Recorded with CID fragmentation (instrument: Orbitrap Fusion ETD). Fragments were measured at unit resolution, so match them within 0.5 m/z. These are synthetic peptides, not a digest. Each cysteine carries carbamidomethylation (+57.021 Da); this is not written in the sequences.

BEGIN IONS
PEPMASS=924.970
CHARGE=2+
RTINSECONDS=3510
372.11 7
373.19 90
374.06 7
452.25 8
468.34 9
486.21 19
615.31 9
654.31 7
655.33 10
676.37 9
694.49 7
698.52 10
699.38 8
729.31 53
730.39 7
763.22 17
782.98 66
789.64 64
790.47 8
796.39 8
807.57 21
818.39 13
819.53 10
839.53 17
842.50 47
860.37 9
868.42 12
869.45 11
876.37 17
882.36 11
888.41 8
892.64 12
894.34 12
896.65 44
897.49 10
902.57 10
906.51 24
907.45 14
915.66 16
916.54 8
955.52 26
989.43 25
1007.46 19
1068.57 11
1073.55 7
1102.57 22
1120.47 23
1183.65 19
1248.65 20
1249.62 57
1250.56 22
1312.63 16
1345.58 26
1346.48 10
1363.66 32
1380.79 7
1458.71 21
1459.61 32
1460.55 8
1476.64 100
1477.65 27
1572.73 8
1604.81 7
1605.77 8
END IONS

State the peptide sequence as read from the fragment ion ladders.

The precursor at m/z 924.970 with charge 2+ has a neutral mass of 1847.925 Da.

y series | from C-terminus | start H2O + H+ (19.018):
y ion 373.19: +354.17 = a gap, left open
y ion 486.21: +113.02 = L/I
y ion 615.31: +129.10 = E
y ion 729.31: +114.00 = N
y ion 842.50: +113.19 = L/I
y ion 955.52: +113.02 = L/I
y ion 1068.57: +113.05 = L/I
y ion 1183.65: +115.08 = D
y ion 1312.63: +128.98 = E
y ion 1459.61: +146.98 = F
y ion 1572.73: +113.12 = L/I
Remainder from the last y ion to MH+: 276.20 = maybe E + F, or E + M(+15.99), or L/I + Y; order not shown

b ladder, read from the N-terminal end, beginning with a proton (1.007):
b ion 894.34: +893.33 = a gap, left open
b ion 1007.46: +113.12 = L/I
b ion 1120.47: +113.01 = L/I
b ion 1363.66: +243.19 = maybe D + K/Q, or E + N, or G + W, or R + S; order not shown
b ion 1476.64: +112.98 = L/I
Interval from the last b ion to the full peptide (MH+ less H2O): 354.28 = a gap, left open

Result: <276.20>LFEDLLLNEL<354.17>, incomplete where a mass is shown. Leu and Ile weigh the same, so both are written L.

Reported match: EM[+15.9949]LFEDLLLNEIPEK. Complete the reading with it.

Gap 276.20 -> EM[+15.9949] (276.078)
Gap 354.17 -> PEK (354.190)
The whole peptide comes to 1847.923 Da, against 1847.925 measured.

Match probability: 99%
Peaks accounted for: 372.11 is b3-18, 373.19 is y3, 374.06 is y3+i, 468.34 is y4-18, 486.21 is y4, 615.31 is y5, 729.31 is y6, 763.22 is b6-18, 842.50 is y7, 860.37 is y14^2, 876.37 is b7-18, 894.34 is b7, 955.52 is y8, 989.43 is b8-18, 1007.46 is b8, 1068.57 is y9, 1102.57 is b9-18, 1120.47 is b9, 1183.65 is y10, 1312.63 is y11, 1345.58 is b11-18, 1346.48 is b11-18+i, 1363.66 is b11, 1458.71 is b12-18, 1459.61 is y12, 1460.55 is y12+i, 1476.64 is b12, 1477.65 is b12+i, 1572.73 is y13